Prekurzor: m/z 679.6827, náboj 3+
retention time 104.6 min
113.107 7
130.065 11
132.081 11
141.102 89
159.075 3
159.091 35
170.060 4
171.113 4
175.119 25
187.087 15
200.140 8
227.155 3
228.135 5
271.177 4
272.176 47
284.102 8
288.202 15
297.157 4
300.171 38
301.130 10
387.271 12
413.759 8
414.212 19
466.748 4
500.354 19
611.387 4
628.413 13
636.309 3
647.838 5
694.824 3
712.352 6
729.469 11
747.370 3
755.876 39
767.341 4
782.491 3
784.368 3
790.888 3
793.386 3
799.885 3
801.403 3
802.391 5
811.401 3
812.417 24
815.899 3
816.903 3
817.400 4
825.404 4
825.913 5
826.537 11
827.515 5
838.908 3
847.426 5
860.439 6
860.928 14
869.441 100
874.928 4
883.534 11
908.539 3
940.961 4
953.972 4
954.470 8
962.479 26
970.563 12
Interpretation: IWNLSENSTSGPTQLVLR and a sodium ion in place of a proton (+21.982 Da), position not fixed by the fragments
Estimated probability: 90%
Taxon: Mus musculus
Measured neutral mass: 2036.026 Da
What each peak is: 159.09 = W immonium | 175.12 = y1 | 200.14 = internal NL-CO | 228.14 = internal NL | 271.18 = y2-NH3 | 272.18 = a2 | 288.20 = y2 | 300.17 = b2 | 301.13 = internal WN | 387.27 = y3 | 413.76 = y7 2+ | 414.21 = b3 | 500.35 = y4 | 611.39 = y5-NH3 | 628.41 = y5 | 755.88 = y14 2+ | 812.42 = y15 2+ | 860.44 = y16-H2O 2+ | 860.93 = y16-NH3 2+ | 869.44 = y16 2+ | 883.53 = y8 | 953.97 = y17-NH3 2+ | 954.47 = y17-NH3 2+ isotope | 962.48 = y17 2+ | 970.56 = y9

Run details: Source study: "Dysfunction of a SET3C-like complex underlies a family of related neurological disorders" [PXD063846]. Species of origin: Mus musculus. Experimental condition: strain: Flp-In T-REx 293; material: cells; genotype: TBLR1 knockout; treatment: bait: wild-type TBLR1-mCherry. Enzyme: trypsin. Fragmentation | HCD.